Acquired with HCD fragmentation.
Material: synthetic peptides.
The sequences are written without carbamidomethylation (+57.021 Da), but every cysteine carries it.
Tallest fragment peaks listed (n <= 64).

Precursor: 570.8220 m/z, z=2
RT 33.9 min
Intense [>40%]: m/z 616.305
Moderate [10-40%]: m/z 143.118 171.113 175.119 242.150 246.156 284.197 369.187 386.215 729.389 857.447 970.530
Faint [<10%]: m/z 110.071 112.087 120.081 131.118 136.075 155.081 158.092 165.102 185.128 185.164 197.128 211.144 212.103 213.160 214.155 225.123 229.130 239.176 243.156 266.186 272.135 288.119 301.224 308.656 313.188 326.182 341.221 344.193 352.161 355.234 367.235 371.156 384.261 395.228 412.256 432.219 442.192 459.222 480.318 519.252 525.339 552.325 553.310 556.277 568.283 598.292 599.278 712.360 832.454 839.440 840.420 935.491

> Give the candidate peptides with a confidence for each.
AVLQLPSGEAR, 99%

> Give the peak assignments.
112.087,R-17 immonium
143.118,a2
158.092,y1-17
171.113,b2
175.119,y1
185.164,internal VL-28
211.144,internal LP
213.160,internal VL
214.155,internal LQ-28
229.130,y2-17
242.150,internal LQ
246.156,y2
266.186,b3-18
284.197,b3
308.656,y6(2+)
341.221,internal VLQ
355.234,internal LQL
371.156,internal PSGE
384.261,a4
395.228,b4-17
412.256,b4
432.219,y4
442.192,internal PSGEA
519.252,y5
525.339,b5
598.292,y6-18
599.278,y6-17
616.305,y6
712.360,y7-17
729.389,y7
839.440,y8-18
840.420,y8-17
857.447,y8
970.530,y9